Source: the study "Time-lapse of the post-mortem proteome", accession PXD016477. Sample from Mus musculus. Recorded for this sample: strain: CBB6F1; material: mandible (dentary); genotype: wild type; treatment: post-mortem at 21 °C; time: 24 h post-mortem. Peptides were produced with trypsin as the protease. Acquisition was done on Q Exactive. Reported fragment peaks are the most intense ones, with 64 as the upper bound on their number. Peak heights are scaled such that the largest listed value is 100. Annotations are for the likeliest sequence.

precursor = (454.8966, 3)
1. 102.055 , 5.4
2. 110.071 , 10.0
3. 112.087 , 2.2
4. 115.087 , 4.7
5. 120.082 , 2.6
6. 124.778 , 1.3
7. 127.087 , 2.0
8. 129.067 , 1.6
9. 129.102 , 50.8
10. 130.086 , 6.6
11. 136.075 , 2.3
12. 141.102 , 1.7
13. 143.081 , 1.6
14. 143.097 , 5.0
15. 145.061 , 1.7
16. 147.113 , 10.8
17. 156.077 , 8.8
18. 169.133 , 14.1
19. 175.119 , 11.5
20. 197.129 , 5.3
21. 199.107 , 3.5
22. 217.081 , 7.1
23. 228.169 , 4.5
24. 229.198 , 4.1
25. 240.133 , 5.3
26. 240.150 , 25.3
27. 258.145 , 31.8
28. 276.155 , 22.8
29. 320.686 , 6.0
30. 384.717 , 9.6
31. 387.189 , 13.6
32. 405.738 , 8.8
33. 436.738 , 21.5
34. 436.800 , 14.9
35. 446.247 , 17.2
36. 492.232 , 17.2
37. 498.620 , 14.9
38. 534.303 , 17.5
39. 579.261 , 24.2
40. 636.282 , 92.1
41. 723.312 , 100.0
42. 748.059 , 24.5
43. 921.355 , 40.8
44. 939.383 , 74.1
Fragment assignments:
147.113	y(1)+ +K
276.155	y(2)+ +E
492.232	y(4)+ +SE
579.261	y(5)+ +S
636.282	y(6)+ +G
723.312	y(7)+ +S
939.383	y(9)+ +TD
197.129	b(2)+ +PV
320.686	b(6)++
129.102	y(1)-H2O+
130.086	y(1)-NH3+
258.145	y(2)-H2O+
387.189	y(3)-H2O+
169.133	a(2)+
145.061	SG internal
217.081	TD internal
228.169	VK internal
102.055	imm E
Peptide: PVKVTDSGSSEEK
Match confidence: secure
Not ruled out: nothing close
Mods: none | Calculated monoisotopic mass: 1361.6674 Da | Explained intensity: 65% | Bonds covered: 8 of 12 | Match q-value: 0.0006 | From protein: Osteopontin (Spp1, P10923) | Protein positions: 18-30 | Cleavage: one end was not made by the enzyme | Order not shown by the fragments: P1-V2, K3-V4, T5-D6, S10-E11